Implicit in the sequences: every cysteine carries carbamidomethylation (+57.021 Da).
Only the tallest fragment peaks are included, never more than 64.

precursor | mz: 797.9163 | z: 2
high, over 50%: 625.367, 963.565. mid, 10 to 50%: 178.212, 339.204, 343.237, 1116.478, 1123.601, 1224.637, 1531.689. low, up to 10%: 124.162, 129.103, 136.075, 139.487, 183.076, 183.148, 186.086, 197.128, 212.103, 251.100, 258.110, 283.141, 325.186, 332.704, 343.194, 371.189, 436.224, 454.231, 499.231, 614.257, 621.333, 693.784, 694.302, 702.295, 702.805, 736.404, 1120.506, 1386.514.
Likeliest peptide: EAGLTCPLQPGQPVK
Assignment confidence: 90%
Molecular formula: C69H115N19O22S
Calculated monoisotopic mass: 1593.8185 Da
Matched intensity: 66%
Organism: Trichoplusia ni
Observed mass: 1593.818 Da
Order taken from the database: E1-G3, P7-Q9, P10-Q12, P13-K15
Fragment annotation: 343.24 y3 | 625.37 y6 | 963.57 y9 | 1123.60 y10 | 1224.64 y11 | 258.11 b3 | 371.19 b4 | 129.10 y1-H2O | 736.40 y7-NH3 | 183.08 b2-H2O | 454.23 b5-H2O | 614.26 b6-H2O | 186.09 GQ internal | 197.13 PV internal | 283.14 QPG internal | 325.19 QPV internal | 339.20 PLQ internal | 499.23 CPLQ internal | 621.33 PLQPGQ internal

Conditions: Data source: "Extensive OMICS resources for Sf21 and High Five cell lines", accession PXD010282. The study's record names Spodoptera frugiperda and Trichoplusia ni. Recorded for this sample: strain: High Five; material: cells; extract: tryptic peptides, high pH reversed-phase prefractionated; method: MaxQuant Andromeda peak list, HCD FTMS. Cleavage enzyme: trypsin. Fragment peaks have been charge-reduced to 1+ wherever their charge could be determined.